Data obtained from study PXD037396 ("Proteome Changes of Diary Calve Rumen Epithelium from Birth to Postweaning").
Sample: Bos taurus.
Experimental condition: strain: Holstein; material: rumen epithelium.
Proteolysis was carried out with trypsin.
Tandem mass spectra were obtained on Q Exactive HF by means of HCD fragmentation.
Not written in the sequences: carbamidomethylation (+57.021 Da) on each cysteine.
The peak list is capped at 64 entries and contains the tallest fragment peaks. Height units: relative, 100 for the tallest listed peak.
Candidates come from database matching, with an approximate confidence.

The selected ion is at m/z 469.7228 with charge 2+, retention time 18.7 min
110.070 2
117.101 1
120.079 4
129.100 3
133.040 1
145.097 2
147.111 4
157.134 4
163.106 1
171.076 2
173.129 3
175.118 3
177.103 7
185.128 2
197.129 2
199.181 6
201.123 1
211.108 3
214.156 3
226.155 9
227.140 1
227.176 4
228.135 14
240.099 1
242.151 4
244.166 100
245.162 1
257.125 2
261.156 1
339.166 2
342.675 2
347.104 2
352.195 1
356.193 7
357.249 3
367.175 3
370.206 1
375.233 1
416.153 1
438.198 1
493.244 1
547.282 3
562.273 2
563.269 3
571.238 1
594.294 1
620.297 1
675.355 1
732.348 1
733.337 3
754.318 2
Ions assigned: y1+ +K 147.111; y2+ +N 261.156; y5+ +ADF 594.294; y6+ +C 754.318; b2+ +AL 185.128; a2+ 157.134; imm(F) 120.079
Possible peptides:
#1 ALCADFNK [probable]
Calculated monoisotopic mass: 937.4328 Da
Precursor error: -1.8 ppm
Bond coverage: 4 of 7
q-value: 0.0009
Organism: Bos taurus
Measured neutral mass: 937.431 Da
Residues whose order the peaks leave open: A1-L2, A4-F6